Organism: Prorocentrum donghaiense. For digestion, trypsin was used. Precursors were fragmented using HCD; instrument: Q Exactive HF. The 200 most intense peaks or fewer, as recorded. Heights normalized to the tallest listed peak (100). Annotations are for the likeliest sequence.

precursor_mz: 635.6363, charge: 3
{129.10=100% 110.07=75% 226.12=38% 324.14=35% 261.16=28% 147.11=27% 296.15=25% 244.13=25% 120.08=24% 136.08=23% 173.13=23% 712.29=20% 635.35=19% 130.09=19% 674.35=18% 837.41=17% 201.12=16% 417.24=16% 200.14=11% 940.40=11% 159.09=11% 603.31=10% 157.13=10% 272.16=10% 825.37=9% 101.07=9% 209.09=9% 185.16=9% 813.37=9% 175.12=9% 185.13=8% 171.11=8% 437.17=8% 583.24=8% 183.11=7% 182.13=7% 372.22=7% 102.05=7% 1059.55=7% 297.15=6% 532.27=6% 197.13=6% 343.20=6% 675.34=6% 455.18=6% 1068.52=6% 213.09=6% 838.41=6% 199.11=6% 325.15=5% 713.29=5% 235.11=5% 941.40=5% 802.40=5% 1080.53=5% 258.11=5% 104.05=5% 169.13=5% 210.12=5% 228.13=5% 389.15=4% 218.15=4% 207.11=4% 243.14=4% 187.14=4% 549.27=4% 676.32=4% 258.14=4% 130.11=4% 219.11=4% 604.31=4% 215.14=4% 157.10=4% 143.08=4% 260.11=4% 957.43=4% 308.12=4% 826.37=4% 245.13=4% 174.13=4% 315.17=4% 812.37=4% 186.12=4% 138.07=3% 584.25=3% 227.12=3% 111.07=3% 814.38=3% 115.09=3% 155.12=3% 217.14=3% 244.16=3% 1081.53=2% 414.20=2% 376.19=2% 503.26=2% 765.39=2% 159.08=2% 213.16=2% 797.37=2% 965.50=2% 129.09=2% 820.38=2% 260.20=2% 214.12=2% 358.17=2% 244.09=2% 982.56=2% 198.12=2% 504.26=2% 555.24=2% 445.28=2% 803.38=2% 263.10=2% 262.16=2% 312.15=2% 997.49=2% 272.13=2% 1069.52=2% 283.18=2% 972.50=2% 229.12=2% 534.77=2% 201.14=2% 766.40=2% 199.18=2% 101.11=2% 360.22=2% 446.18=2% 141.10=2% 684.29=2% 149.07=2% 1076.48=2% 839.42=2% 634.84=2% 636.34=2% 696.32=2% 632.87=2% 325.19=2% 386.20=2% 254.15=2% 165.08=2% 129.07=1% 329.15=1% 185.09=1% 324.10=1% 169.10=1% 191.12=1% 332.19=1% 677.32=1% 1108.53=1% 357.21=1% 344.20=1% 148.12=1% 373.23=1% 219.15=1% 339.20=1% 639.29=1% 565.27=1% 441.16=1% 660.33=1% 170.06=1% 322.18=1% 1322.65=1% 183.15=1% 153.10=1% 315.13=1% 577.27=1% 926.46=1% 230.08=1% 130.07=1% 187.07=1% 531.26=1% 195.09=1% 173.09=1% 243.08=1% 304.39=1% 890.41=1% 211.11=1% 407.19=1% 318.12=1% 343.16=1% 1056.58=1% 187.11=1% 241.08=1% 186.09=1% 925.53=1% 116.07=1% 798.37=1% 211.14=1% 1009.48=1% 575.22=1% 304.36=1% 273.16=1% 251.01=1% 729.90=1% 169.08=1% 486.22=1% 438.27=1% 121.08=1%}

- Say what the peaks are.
  Q immonium (101.07), K immonium (101.11), E immonium (102.05), M immonium (104.05), H immonium (110.07), H immonium M+1 (111.07), internal AA-28 (115.09), y1-18 (129.10), y1-17 (130.09), y1-18 M+1 (130.11), Y immonium (136.08), internal AA (143.08), y1 (147.11), y1 M+1 (148.12), internal GV (157.10), internal AD-28 (159.08), W immonium (159.09), internal VN-28 (186.12), internal AD (187.07), internal ID-28 (201.12), internal YA-28 (207.11), internal VN (214.12), internal ID (229.12), internal YA (235.11), y2-18 (243.14), internal ADG (244.09), y2-17 (244.13), y2-17 M+1 (245.13), internal QE (258.11), internal MQ (260.11), y2 (261.16), y2 M+1 (262.16), internal DGV (272.13), a2 (296.15), a2 M+1 (297.15), internal AADG (315.13), internal WM (318.12), b2 (324.14), b2 M+1 (325.15), y3-17 (343.20), y3-17 M+1 (344.20), internal IDK (357.21), y3 (360.22), internal MQE (389.15), internal DKY (407.19), y4 (417.24), b3-18 (437.17), internal WMQ (446.18), b3 (455.18), internal QEID (486.22), y5 (532.27), a4 (555.24), internal WMQE (575.22), b4 (583.24), b4 M+1 (584.25), y6 (603.31), y6 M+1 (604.31), y7 (674.35), a5 (684.29), b5 (712.29), b5 M+1 (713.29), a6 (797.37), a6 M+1 (798.37), y8-17 (820.38), b6 (825.37), b6 M+1 (826.37), y8 (837.41), y8 M+1 (838.41), y8 M+2 (839.42), b7 (940.40), b7 M+1 (941.40), y9 (965.50), y10 (1080.53), y10 M+1 (1081.53), y12 (1322.65)

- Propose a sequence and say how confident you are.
  HWMQEIDKYAADGVNK (99%)

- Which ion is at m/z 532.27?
  The ion y5 accounts for m/z 532.27: the last 5 residues (DGVNK), charge 1+.

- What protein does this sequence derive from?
  Ras-related protein Rab-1A (PCOR1329_LOCUS84119, A0ABN9YAM9, Prorocentrum cordatum), residues 128 to 143.

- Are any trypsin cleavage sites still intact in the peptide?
  Missed after K8; count 1.

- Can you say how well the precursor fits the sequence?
  The expected m/z is 635.6368, making the error -0.8 ppm.